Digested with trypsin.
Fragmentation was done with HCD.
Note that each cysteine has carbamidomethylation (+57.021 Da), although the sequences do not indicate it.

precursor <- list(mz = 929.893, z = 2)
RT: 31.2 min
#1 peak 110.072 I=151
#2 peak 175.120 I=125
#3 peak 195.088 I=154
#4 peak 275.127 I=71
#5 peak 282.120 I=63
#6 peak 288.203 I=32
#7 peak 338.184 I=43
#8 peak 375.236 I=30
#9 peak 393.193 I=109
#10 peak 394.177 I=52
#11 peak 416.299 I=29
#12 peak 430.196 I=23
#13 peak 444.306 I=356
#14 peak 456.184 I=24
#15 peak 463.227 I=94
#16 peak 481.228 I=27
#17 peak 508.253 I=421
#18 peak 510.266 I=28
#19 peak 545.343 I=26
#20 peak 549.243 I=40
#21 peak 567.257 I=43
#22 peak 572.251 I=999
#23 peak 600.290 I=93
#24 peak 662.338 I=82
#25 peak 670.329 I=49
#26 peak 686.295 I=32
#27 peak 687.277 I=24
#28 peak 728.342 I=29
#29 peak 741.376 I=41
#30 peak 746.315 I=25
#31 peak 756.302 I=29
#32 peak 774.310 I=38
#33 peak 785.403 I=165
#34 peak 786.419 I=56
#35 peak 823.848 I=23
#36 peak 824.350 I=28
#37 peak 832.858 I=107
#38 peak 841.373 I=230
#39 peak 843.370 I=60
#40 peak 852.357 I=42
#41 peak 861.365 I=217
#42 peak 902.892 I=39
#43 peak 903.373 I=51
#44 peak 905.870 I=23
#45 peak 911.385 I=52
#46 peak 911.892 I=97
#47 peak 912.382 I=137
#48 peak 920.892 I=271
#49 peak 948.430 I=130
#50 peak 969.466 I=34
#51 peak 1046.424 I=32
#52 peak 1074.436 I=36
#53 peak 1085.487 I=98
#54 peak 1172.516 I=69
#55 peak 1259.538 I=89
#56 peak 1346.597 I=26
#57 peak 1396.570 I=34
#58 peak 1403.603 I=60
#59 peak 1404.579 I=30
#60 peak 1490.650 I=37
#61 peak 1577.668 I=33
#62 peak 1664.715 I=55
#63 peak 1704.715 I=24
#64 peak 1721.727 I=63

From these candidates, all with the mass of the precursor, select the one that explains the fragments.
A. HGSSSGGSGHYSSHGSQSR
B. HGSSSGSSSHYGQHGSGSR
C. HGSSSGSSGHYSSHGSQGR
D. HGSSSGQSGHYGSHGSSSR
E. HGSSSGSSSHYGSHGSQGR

Which one? B, HGSSSGSSSHYGQHGSGSR. b and y ions with a match: 12 for A, 23 for B, 16 for C, 12 for D and 20 for E.

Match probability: 99%
Annotated peaks: Imm-H at 110.072; y1 at 175.120; b2 at 195.088; b3 at 282.120; b5 at 456.184; y5 at 463.227; y6 at 600.290; b8 at 687.277; y7 at 728.342; b9-H2O at 756.302; b9 at 774.310; y17-H2O^2+ at 823.848; y17-NH3^2+ at 824.350; y17^2+ at 832.858; y18-H2O^2+ at 852.357; y18^2+ at 861.365; precursor-H2O^2+ at 920.892; y9 at 948.430; a11 at 1046.424; b11 at 1074.436; y10 at 1085.487; y11 at 1172.516; y12 at 1259.538; y13 at 1346.597; b14 at 1396.570; y14 at 1403.603; y15 at 1490.650; y16 at 1577.668; y17 at 1664.715; y18-NH3 at 1704.715; y18 at 1721.727